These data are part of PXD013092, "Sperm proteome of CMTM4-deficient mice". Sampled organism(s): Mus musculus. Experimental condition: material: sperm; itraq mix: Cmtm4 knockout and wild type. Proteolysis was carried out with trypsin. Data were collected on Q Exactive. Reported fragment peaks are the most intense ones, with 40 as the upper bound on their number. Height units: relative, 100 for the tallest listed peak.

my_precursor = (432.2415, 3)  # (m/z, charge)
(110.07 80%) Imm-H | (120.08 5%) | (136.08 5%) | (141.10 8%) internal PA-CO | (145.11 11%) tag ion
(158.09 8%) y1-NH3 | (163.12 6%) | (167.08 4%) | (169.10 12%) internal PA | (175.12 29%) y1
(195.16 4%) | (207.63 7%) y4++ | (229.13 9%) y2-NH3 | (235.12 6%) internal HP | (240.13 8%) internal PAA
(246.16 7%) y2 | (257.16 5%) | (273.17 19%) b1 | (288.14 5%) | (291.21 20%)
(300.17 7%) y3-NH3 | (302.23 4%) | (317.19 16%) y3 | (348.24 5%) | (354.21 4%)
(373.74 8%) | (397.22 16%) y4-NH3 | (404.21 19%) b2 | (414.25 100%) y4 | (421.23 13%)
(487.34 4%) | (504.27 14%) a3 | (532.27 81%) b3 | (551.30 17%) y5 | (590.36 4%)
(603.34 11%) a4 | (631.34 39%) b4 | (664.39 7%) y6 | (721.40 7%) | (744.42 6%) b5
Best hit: [+144.1021]-QMQVLHPAAR
Conf.: 99%
Mods: an iTRAQ 4-plex tag on the N-terminus
Elemental formula: C53[13C]3H95N18[15N]O14S
Monoisotopic mass: 1293.7098 Da
Error: -5.5 ppm
Share of listed intensity explained: 84%
Backbone bonds with an ion: 9 of 9
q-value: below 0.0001
Source protein: T-complex protein 1 subunit delta (Cct4, P80315)
Species: Mus musculus
Residues whose order the peaks leave open: none